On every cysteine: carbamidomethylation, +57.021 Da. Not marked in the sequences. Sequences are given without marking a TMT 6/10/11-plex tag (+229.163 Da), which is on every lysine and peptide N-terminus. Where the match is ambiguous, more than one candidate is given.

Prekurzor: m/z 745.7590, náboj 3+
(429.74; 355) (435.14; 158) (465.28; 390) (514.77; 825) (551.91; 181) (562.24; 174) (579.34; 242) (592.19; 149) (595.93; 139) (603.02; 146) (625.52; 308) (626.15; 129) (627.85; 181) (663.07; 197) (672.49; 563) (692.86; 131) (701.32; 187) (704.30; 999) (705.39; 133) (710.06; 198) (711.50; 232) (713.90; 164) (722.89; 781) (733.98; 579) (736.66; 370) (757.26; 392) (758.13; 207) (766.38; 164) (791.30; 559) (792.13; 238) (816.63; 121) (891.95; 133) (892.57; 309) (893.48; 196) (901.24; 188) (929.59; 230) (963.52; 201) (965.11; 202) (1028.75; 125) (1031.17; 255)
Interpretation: IALAIFAVEDATSPATFLR
ID confidence: high, 90%
Runners-up: none
Modified residues: only the fixed ones
Precursor error: +1.7 ppm
Explained intensity: 53%
Stretches of unproven order: I1-I5, F6-A7, P14-T16, F17-L18
Peak assignments: 435.14 -> y3, 579.34 -> b9++, 627.85 -> b10-H2O++, 672.49 -> b11++, 704.30 -> y6, 705.39 -> y6 iso1, 711.50 -> b5, 713.90 -> b12-H2O++, 722.89 -> b12++, 766.38 -> b13++, 791.30 -> y7, 792.13 -> y7 iso1, 891.95 -> b16-H2O++, 892.57 -> y8, 893.48 -> y8 iso1, 901.24 -> b16++, 929.59 -> b7, 963.52 -> y9, 1028.75 -> b8, 1031.17 -> b18++

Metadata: Organism of origin: Paratrimastix pyriformis. Recorded for this sample: material: cells; tmt channels: differential centrifugation subcellular fractions (LOPIT). Protease: trypsin. The fragmentation method was CID, and the measurements were made on Orbitrap Fusion. MS2 resolution: low (0.5 m/z tolerance).